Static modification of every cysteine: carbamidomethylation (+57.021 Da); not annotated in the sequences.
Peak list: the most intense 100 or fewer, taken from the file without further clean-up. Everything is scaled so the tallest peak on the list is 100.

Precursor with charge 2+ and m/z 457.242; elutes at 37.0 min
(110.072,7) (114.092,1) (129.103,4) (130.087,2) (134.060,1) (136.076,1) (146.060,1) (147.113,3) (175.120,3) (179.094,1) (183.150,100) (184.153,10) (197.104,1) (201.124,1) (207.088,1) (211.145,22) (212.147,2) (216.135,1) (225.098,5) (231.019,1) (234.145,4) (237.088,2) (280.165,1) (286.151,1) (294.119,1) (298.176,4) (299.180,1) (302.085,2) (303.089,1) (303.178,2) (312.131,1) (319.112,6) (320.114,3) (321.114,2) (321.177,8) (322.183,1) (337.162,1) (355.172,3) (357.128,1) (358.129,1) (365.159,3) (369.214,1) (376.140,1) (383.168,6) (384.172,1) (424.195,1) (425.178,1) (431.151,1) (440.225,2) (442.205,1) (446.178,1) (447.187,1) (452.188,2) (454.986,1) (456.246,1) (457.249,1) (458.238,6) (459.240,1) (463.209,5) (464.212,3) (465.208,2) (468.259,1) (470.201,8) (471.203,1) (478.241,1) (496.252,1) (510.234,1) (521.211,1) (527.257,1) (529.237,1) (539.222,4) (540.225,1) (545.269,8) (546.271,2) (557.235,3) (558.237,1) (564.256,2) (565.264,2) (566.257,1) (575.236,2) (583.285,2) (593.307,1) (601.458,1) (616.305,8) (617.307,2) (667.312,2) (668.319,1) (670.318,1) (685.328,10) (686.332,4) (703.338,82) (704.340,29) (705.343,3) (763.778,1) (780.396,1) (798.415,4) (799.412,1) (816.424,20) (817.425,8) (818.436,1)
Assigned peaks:
ion	m/z
Imm-H	110.072
y1-H2O	129.103
y1-NH3	130.087
y1	147.113
a2	183.150
a2 iso1	184.153
SH-CO internal	197.104
IS internal	201.124
SH-H2O internal	207.088
b2	211.145
b2 iso1	212.147
y2-H2O	216.135
SH internal	225.098
y2	234.145
b3-H2O	280.165
SHS-H2O internal	294.119
b3	298.176
b3 iso1	299.180
SHS internal	312.131
y3	321.177
y3 iso1	322.183
b4	369.214
SASH internal	383.168
SASH internal iso1	384.172
y4-H2O	440.225
y5-H2O	527.257
y5	545.269
y5 iso1	546.271
b6	593.307
y6	616.305
y6 iso1	617.307
y7-H2O	685.328
y7-H2O iso1	686.332
y7	703.338
y7 iso1	704.340
y7 iso2	705.343
y8-H2O	798.415
y8-H2O iso1	799.412
y8	816.424
y8 iso1	817.425
y8 iso2	818.436
Ranking: {"PISASHSSK": "secure"}
Modified residues: none | Calculated mass: 912.4665 Da | Source protein: Nuclear pore complex protein Nup98-Nup96 (NUP98, P52948) | Taxon: Homo sapiens | Precursor neutral mass: 912.469 Da | Order not shown by the fragments: S5-H6

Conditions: Organism: Homo sapiens. Sample details: strain: HEK293T; material: cells; method: Q Exactive, data-dependent MS/MS. The experiment used HCD for fragmentation.